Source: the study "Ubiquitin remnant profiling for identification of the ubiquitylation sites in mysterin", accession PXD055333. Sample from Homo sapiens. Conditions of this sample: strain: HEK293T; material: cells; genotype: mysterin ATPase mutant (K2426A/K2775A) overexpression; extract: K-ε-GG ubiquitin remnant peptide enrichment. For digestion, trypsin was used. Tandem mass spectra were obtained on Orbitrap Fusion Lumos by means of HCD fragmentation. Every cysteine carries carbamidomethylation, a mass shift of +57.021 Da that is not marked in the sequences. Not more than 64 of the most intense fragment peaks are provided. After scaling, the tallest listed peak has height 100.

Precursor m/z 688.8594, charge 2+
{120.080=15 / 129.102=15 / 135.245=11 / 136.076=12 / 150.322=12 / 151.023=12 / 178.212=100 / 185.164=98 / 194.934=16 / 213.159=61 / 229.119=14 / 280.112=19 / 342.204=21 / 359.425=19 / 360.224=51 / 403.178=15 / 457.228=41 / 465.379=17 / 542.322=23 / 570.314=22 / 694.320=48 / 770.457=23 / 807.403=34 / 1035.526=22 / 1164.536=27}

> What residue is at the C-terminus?
Valine (V)

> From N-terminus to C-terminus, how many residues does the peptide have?
11 residues.

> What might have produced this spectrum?
LVEDILSSCK[GG]V
Match probability: 0.99
Could also be: none in contention

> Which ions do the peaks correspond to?
185.16 a2
213.16 b2
360.22 y2
694.32 y5
457.23 b4
807.40 y6
542.32 a5
570.31 b5
1035.53 y8
342.20 b3
403.18 internal CK[GG]
229.12 internal VE

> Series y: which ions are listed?
y2, y5, y6 and y8.

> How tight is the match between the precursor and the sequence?
The m/z should be 688.8581 in theory, so the error is +1.8 ppm.

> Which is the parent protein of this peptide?
Maternal embryonic leucine zipper kinase (MELK, Q14680), residues 641 to 651.